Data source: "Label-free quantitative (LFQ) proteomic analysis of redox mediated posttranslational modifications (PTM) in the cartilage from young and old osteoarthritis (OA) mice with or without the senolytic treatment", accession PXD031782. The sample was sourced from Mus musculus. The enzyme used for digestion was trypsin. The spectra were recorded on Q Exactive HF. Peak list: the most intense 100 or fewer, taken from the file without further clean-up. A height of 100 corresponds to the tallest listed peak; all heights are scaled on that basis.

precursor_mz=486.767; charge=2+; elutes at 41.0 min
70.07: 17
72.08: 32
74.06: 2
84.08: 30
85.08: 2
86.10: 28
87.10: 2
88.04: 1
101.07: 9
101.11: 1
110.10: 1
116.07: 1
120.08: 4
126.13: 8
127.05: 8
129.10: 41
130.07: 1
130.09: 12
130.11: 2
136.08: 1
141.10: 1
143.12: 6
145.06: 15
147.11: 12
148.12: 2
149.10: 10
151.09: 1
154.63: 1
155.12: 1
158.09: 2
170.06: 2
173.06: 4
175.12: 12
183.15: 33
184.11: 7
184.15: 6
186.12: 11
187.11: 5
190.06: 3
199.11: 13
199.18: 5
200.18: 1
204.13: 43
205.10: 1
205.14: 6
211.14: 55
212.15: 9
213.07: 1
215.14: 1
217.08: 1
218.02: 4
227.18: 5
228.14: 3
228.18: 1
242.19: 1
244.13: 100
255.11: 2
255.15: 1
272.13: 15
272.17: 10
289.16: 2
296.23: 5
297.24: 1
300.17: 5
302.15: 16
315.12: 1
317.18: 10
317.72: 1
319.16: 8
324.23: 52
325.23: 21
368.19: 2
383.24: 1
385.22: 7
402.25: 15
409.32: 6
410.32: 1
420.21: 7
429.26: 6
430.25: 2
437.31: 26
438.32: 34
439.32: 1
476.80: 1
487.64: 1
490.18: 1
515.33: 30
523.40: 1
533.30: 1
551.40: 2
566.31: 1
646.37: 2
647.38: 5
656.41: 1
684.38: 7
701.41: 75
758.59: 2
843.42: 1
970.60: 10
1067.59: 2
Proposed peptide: [Carbamidomethyl]-DVWILNR (prob. 0.85)
Modified residues: carbamidomethylation on the N-terminus
Chemical formula: C44H69N13O12
Monoisotopic mass: 971.5189 Da
Cleavages seen: 6 of 6
From protein: Aminopeptidase N (Anpep, P97449)
Residues: 836-842
Annotation: 244.13 -> a2, 701.41 -> y5, 72.08 -> immonium V, 515.33 -> y4, 86.10 -> immonium L/I, 272.13 -> b2, 402.25 -> y3, 145.06 -> a1, 175.12 -> y1, 385.22 -> y3-NH3, 173.06 -> b1, 289.16 -> y2, 158.09 -> y1-NH3, 87.10 -> immonium L/I+i, 88.04 -> immonium D